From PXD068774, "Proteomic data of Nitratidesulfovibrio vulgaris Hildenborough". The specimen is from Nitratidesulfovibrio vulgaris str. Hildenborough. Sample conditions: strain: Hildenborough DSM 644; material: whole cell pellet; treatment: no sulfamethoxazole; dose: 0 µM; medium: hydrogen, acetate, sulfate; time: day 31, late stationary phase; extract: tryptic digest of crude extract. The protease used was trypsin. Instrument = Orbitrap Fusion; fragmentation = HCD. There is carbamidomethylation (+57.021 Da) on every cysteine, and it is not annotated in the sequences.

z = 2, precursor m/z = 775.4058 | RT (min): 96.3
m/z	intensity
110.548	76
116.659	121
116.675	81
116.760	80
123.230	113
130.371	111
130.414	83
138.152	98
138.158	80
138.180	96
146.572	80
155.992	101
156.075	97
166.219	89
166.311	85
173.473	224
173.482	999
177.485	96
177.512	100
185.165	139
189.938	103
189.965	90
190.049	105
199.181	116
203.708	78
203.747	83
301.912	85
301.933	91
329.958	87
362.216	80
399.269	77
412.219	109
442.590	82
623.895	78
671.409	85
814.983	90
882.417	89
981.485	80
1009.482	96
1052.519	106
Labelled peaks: y7 at 882.417, y8 +V at 981.485, y9 +A at 1052.519, a2 at 185.165
Best hit: LVGDLAVDTGTWFR
Probability: 60%